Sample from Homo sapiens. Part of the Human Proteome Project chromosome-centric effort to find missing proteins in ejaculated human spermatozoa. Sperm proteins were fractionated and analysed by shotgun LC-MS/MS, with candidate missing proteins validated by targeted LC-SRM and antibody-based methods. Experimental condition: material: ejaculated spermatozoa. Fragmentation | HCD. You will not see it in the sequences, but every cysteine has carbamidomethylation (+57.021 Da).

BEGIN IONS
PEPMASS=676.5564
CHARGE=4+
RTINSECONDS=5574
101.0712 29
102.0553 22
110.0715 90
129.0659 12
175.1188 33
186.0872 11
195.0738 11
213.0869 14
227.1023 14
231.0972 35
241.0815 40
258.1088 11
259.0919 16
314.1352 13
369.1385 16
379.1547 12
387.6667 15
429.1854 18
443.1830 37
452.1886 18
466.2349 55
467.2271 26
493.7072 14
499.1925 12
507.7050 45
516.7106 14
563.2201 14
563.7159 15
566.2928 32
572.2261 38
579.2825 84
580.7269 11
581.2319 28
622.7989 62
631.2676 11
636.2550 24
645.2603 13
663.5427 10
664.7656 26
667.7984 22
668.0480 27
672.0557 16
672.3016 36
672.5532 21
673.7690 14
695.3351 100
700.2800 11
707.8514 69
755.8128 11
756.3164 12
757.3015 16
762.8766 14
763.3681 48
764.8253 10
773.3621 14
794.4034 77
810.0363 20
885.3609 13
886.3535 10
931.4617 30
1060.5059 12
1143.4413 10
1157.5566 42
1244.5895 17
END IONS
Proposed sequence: QEQGHHGQ[Deamidated]EEQGLSPEHVEVYER (60%) or Q[Deamidated]EQGHHGQEEQGLSPEHVEVYER (35%)
Protein's organism: Homo sapiens
Annotation, assuming the first:
101.0712,a1
102.0553,immonium E
110.0715,immonium H
175.1188,y1
186.0872,internal QG
227.1023,internal PE
231.0972,internal Q[Deamidated]E-CO
241.0815,b2-NH3
258.1088,b2
259.0919,internal Q[Deamidated]E
314.1352,internal SPE
369.1385,b3-NH3
379.1547,b7-NH3++
387.6667,b7++
452.1886,b8++
466.2349,y7++
467.2271,y3
507.7050,b9-H2O++
516.7106,b9++
563.2201,b5-NH3
566.2928,y4
572.2261,b10-H2O++
579.2825,y9++
581.2319,b10++
622.7989,y10++
636.2550,b11-H2O++
645.2603,b11++
664.7656,b12-H2O++
672.0557,precursor-H2O++++
672.3016,precursor-NH3++++
672.5532,precursor-NH3++++ isotope
673.7690,b12++
695.3351,y5
700.2800,b6-NH3
707.8514,y12++
756.3164,b7-H2O
757.3015,b7-NH3
762.8766,y13-H2O++
763.3681,y13-NH3++
764.8253,b14-H2O++
794.4034,y6
885.3609,b8-H2O
931.4617,y7
1060.5059,y8
1143.4413,b10-H2O
1157.5566,y9
1244.5895,y10